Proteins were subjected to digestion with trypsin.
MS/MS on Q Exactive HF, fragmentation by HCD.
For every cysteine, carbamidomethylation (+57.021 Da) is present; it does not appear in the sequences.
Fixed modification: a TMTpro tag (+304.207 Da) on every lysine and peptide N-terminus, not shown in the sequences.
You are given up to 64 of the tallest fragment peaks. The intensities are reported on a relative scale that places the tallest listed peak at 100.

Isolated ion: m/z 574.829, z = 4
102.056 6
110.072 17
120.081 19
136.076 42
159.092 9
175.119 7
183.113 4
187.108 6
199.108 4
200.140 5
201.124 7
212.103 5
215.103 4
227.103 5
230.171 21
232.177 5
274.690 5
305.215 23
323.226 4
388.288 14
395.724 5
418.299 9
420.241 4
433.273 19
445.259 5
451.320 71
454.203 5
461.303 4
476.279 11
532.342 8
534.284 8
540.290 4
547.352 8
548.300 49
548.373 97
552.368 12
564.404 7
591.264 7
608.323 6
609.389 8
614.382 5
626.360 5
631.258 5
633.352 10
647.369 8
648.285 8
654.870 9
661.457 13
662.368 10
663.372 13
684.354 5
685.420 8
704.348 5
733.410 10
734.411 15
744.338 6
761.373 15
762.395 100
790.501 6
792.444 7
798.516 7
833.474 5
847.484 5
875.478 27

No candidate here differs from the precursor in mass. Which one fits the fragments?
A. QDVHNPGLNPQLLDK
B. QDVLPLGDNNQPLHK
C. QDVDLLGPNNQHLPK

Which one? C, QDVDLLGPNNQHLPK. Matching b and y ions: 4 for A, 5 for B and 12 for C.

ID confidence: 99%
Explained peaks: {"y1": 451.320, "y2": 548.373, "y2²⁺": 274.690, "y3": 661.457, "y4": 798.516, "y8²⁺": 626.360, "y9²⁺": 654.870, "b1": 433.273, "b2": 548.300, "b3": 647.369, "b4": 762.395, "b5": 875.478, "a5": 847.484, "internal DV-CO": 187.108, "internal PN": 212.103, "internal DV": 215.103, "internal PNNQ": 454.203, "internal PNNQH": 591.264, "internal PNNQHL": 704.348, "imm(H)": 110.072, "intact tag": 305.215}